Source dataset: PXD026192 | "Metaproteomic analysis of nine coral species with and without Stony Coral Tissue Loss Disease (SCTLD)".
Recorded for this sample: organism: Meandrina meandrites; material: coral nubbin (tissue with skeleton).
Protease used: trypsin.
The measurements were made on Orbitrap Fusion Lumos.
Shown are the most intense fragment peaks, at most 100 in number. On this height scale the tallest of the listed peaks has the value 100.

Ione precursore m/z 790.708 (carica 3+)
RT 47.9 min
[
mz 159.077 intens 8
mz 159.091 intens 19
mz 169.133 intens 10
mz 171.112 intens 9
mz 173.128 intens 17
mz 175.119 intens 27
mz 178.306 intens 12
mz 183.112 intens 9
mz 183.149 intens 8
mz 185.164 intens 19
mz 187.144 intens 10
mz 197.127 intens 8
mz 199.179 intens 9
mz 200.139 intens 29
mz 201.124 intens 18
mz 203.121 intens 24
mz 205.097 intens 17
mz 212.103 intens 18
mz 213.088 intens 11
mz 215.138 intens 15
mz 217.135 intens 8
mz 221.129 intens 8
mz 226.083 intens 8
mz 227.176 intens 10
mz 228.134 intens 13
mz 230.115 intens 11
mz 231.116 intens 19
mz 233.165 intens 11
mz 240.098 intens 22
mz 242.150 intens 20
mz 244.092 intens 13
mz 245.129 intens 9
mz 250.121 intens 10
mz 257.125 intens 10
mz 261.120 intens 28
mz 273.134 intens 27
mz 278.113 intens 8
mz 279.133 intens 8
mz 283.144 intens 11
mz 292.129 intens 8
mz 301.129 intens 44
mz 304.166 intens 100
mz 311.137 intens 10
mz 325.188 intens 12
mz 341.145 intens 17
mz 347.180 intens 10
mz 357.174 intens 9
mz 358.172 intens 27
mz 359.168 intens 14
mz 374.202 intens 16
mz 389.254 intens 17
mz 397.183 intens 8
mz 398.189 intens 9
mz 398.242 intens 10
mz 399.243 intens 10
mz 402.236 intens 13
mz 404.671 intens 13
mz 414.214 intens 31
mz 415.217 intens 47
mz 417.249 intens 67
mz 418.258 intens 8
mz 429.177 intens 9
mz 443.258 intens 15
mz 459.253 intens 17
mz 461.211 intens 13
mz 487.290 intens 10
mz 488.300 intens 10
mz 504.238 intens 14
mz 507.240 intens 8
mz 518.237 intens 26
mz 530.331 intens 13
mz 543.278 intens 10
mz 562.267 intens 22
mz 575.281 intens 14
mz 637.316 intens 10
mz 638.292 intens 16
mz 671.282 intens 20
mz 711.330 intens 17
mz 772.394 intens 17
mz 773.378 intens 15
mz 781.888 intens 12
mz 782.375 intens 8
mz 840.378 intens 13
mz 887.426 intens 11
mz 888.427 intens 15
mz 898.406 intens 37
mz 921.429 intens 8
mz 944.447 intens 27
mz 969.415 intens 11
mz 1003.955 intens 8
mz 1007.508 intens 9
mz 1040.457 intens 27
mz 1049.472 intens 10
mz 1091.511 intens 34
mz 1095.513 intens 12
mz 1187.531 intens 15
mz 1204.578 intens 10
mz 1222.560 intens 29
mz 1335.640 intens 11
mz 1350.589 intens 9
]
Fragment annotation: 402.236 = y4; 459.253 = y5 +G; 562.267 = y6 +C; 887.426 = y9 +PDI; 944.447 = y10 +G; 1091.511 = y11 +F; 1222.560 = y12 +M; 1335.640 = y13 +I; 228.134 = b2 +NI; 638.292 = b6; 898.406 = b8 +PY; 518.237 = b9^2 +H; 221.129 = y5-H2O^2; 347.180 = b3-H2O; 311.137 = b6-NH3^2; 359.168 = b7-H2O^2; 200.139 = a2
Leading candidate: NIHGDTPYHIMFGPDICGPGTK - 0.99
Modified residues: none; Theoretical neutral mass: 2369.0933 Da; Matched intensity: 20%; Observed mass: 2369.102 Da; Order taken from the database: N1-I2, H3-T6, P7-Y8, P14-I16, P19-K22